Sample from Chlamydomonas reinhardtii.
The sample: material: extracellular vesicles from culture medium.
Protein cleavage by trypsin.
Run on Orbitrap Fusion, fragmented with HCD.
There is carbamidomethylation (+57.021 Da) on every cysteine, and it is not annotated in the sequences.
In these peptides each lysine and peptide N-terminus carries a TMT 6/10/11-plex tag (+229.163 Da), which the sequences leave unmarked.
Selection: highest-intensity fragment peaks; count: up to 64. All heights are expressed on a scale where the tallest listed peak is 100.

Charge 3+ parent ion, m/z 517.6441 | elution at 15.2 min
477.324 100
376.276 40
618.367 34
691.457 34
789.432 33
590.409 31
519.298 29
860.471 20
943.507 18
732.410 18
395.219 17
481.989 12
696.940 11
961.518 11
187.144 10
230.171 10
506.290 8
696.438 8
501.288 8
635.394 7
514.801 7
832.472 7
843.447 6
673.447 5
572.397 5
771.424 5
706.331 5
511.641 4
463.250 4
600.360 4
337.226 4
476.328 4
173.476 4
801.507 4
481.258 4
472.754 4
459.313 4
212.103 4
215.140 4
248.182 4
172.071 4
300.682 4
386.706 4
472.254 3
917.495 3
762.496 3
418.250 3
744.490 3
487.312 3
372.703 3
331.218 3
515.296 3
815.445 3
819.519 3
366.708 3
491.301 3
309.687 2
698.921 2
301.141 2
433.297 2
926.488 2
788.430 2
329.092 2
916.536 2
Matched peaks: [(376.28, "y(1)"), (477.32, "y(2)"), (590.41, "y(3)"), (691.46, "y(4)"), (762.50, "y(5)"), (819.52, "y(6)"), (331.22, "b(1)"), (418.25, "b(2)"), (519.30, "b(3)"), (618.37, "b(4)"), (732.41, "b(5)"), (789.43, "b(6)"), (860.47, "b(7)"), (961.52, "b(8)"), (459.31, "y(2)-H2O"), (572.40, "y(3)-H2O"), (673.45, "y(4)-H2O"), (337.23, "y(4)-H2O(2+)"), (744.49, "y(5)-H2O"), (801.51, "y(6)-H2O"), (916.54, "y(7)-NH3"), (501.29, "b(3)-H2O"), (600.36, "b(4)-H2O"), (771.42, "b(6)-H2O"), (843.45, "b(7)-NH3"), (943.51, "b(8)-H2O"), (491.30, "a(3)"), (832.47, "a(7)"), (511.64, "precursor-H2O(3+)"), (172.07, "internal NG"), (187.14, "internal TL-CO"), (215.14, "internal TL"), (230.17, "tag ion")]
Putative IDs:
  TSTVNGATLTK [confident]
Modified residues: only the fixed ones; Calculated monoisotopic mass: 1549.9081 Da; Matched intensity: 76%; Cleavages seen: 10 of 10; Neutral mass: 1549.910 Da; Order taken from the database: none